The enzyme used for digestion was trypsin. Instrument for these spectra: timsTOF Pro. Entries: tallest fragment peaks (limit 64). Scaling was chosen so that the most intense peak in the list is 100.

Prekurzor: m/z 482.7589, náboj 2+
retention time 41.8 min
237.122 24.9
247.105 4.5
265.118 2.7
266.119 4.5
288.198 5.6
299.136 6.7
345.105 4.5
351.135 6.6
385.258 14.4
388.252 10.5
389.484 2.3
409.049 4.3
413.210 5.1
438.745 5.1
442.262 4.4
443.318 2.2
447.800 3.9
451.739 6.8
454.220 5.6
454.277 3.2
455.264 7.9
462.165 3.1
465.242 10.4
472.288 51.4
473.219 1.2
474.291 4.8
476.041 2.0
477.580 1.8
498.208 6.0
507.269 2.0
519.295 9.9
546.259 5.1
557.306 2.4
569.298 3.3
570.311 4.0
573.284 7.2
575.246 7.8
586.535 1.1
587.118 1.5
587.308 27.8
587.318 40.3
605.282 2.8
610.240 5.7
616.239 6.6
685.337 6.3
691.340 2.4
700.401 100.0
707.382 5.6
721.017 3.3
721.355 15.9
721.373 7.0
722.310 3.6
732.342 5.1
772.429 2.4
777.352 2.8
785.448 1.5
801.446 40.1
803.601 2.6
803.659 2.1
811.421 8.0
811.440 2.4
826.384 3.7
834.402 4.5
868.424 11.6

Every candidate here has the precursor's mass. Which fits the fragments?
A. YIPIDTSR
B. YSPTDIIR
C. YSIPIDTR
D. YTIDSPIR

YTIDSPIR, listed as D. Counting the matched b and y ions gives 1 for A, 2 for B, 1 for C and 7 for D.

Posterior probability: 0.99
Fragment annotation:
| m/z | ion |
|---|---|
| 700.401 | y6 |
| 472.288 | y4 |
| 587.318 | y5 |
| 801.446 | y7 |
| 237.122 | a2 |
| 385.258 | y3 |
| 455.264 | y4-NH3 |
| 288.198 | y2 |
| 247.105 | b2-H2O |
| 569.298 | y5-H2O |
| 454.277 | y4-H2O |
| 265.118 | b2 |